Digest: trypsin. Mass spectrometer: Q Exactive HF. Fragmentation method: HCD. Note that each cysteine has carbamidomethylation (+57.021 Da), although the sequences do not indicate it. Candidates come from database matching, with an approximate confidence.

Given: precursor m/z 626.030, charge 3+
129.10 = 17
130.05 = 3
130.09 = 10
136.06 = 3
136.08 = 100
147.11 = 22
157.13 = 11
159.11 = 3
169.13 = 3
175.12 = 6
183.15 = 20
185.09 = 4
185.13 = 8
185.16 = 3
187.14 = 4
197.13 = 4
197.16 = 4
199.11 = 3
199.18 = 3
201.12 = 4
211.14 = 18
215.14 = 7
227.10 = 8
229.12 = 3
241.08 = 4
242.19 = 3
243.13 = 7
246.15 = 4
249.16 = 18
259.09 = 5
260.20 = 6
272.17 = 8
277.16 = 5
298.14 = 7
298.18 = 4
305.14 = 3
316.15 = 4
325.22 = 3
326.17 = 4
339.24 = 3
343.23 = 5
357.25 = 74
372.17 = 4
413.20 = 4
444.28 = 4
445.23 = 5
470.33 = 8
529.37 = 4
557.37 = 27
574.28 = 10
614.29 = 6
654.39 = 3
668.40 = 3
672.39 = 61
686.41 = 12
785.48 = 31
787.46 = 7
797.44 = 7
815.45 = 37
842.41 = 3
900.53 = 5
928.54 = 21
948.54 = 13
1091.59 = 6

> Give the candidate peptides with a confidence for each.
1. KITTLEEIYLN[Deamidated]SLPIK (0.98)

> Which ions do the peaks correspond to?
* 136.08 = immonium Y
* 357.25 = y3
* 672.39 = y6
* 815.45 = b7
* 785.48 = y7
* 557.37 = b5
* 147.11 = y1
* 928.54 = b8
* 183.15 = LP-CO internal
* 249.16 = IY-CO internal
* 211.14 = LP internal
* 129.10 = y1-H2O
* 948.54 = y8
* 686.41 = b6
* 130.09 = y1-NH3
* 470.33 = y4
* 215.14 = IT internal
* 243.13 = LE internal
* 797.44 = b7-H2O
* 298.14 = LN[Deamidated]S-H2O internal
* 260.20 = y2
* 1091.59 = b9
* 445.23 = TTLE internal
* 343.23 = b3
* 277.16 = IY internal
* 259.09 = EE internal
* 298.18 = SLP internal
* 187.14 = IT-CO internal
* 372.17 = LEE internal
* 197.13 = IT-H2O internal
* 241.08 = EE-H2O internal
* 201.12 = SL internal
* 444.28 = b4
* 413.20 = N[Deamidated]SLP internal
* 316.15 = LN[Deamidated]S internal
* 529.37 = a5
* 339.24 = y3-H2O
* 242.19 = b2
* 668.40 = b6-H2O
* 229.12 = LN[Deamidated] internal
* 325.22 = b3-H2O
* 654.39 = y6-H2O